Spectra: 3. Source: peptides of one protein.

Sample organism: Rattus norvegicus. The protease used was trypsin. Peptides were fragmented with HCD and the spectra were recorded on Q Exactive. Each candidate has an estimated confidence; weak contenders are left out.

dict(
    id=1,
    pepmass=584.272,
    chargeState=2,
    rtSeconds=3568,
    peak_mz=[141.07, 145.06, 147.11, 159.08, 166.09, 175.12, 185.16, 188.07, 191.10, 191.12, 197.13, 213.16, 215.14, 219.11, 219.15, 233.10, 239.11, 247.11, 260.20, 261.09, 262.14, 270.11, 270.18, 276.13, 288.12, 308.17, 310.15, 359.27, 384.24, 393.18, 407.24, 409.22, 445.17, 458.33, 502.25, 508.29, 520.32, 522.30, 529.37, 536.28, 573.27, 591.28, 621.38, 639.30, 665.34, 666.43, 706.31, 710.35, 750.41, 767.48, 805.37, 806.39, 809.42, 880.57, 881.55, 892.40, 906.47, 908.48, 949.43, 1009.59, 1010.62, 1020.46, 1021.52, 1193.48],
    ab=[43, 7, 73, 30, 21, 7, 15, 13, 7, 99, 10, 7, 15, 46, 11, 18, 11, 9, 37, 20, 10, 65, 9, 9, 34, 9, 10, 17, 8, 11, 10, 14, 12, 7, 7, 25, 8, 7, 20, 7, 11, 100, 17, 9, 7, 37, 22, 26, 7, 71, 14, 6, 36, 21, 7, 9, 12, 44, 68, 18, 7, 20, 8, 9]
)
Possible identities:
1. FAGSVDPTMDK [0.99]
Peak identities:
147.11,y1
191.12,a2
219.11,b2
262.14,y2
276.13,b3
393.18,y3
445.17,DPTM internal
573.27,y5-H2O
591.28,y5
706.31,y6
805.37,y7
892.40,y8
949.43,y9
1020.46,y10

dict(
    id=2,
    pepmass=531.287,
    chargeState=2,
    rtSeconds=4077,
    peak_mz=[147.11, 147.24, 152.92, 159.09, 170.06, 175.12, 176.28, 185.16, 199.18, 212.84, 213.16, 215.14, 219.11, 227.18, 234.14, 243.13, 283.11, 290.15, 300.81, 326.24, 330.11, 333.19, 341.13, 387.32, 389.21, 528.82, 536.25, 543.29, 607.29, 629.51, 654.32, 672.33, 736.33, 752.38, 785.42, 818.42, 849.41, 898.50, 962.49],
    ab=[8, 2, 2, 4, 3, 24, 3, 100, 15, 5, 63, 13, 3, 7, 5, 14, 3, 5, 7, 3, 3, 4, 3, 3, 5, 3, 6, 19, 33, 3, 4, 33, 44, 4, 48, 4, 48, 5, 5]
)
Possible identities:
1. VLIEAM[Oxidation]VDR [0.99]
Peak identities:
175.12,y1
185.16,a2
199.18,LI-CO internal
213.16,b2
215.14,IE-CO internal
227.18,LI internal
243.13,IE internal
290.15,y2
326.24,b3
389.21,y3
536.25,y4
543.29,y5-CH4SO
607.29,y5
672.33,y6-CH4SO
736.33,y6
785.42,y7-CH4SO
849.41,y7
898.50,y8-CH4SO

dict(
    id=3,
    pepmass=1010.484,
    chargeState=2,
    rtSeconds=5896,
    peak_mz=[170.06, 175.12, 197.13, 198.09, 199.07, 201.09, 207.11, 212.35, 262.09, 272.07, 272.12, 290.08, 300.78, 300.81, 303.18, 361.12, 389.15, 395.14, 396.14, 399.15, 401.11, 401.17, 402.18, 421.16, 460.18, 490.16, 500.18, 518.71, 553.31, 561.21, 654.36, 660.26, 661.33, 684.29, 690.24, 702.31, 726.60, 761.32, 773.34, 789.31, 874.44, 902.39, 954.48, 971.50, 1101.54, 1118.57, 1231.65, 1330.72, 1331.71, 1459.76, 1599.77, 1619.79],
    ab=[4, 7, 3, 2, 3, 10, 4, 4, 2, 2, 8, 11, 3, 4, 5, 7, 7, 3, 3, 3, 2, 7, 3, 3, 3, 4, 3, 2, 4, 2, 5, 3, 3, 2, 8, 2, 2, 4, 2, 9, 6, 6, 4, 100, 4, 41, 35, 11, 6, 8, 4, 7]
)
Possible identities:
1. AEAEC[Carbamidomethyl]EVLFPGYTHLQR [0.99]
Peak identities:
175.12,y1
201.09,b2
262.09,EC[Carbamidomethyl]-CO internal
272.07,EC[Carbamidomethyl]-H2O internal
272.12,b3
290.08,EC[Carbamidomethyl] internal
303.18,y2
361.12,AEC[Carbamidomethyl] internal
389.15,C[Carbamidomethyl]EV internal
401.17,b4
402.18,YTH internal
490.16,EAEC[Carbamidomethyl] internal
553.31,y4
654.36,y5
690.24,b6
789.31,b7
874.44,y7
902.39,b8
954.48,y8-NH3
971.50,y8
1101.54,y9-NH3
1118.57,y9
1231.65,y10
1330.72,y11
1459.76,y12
1619.79,y13

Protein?
Argininosuccinate lyase (Asl, P20673).

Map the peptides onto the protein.
FAGSVDPTMDK (13-23), VLIEAMVDR (138-146), AEAECEVLFPGYTHLQR (147-163).

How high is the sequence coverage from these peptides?
37 of 461 residues (8%).